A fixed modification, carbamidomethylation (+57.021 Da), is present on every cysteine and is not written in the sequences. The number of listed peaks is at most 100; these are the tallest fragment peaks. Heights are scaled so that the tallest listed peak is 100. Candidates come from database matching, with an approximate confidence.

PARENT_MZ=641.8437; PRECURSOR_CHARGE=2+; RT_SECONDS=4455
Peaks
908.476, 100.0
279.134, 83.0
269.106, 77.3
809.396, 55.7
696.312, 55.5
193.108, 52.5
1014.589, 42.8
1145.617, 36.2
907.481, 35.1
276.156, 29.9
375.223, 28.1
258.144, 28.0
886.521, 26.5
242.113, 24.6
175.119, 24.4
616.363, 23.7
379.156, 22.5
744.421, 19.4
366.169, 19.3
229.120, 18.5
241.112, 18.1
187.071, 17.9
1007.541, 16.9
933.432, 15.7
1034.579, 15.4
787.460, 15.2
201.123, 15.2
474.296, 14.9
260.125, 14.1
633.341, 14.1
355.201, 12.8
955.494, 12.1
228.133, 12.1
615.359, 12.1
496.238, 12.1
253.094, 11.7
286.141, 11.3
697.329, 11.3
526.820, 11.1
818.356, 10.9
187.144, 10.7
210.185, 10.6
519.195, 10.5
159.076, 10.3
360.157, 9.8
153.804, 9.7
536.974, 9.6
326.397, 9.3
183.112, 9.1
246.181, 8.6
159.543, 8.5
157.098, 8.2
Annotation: 201.123 VE-CO internal, 228.133 QV internal, 229.120 VE internal, 241.112 a2+, 258.144 y2-H2O+, 269.106 b2+, 276.156 y2+, 375.223 y3+, 379.156 b3-H2O+, 474.296 y4+, 496.238 b4+, 633.341 precursor-NH3++, 696.312 b6+, 787.460 y7+, 809.396 b7+, 886.521 y8+, 908.476 b8+, 1007.541 b9+, 1014.589 y9+, 1145.617 y10+
Ranked matches:
#1 HMQVAEIVVEK (confidence 0.99)
Formula: C56H95N15O17S
Monoisotopic mass: 1281.6751 Da
Precursor error: -1.8 ppm
Intensity explained: 54%
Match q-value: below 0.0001
Protein: Transcription termination factor Rho (rho, O67031)
Observed mass: 1281.673 Da
Order not shown by the fragments: A5-E6, E10-K11

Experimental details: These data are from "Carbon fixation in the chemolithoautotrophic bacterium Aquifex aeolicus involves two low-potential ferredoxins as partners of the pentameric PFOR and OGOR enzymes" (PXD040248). In terms of species, the sample is from Aquifex aeolicus. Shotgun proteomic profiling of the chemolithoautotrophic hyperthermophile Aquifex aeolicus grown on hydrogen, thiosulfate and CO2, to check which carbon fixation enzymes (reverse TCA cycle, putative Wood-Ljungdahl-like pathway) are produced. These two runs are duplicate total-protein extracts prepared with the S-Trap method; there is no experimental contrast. Sample conditions: strain: VF5; material: cells; medium: SME mineral medium with thiosulfate under H2/CO2; time: late exponential phase; extract: total protein extract (5% SDS), S-Trap digestion. Digestion of the proteins employed trypsin. Run on Q Exactive, fragmented with HCD.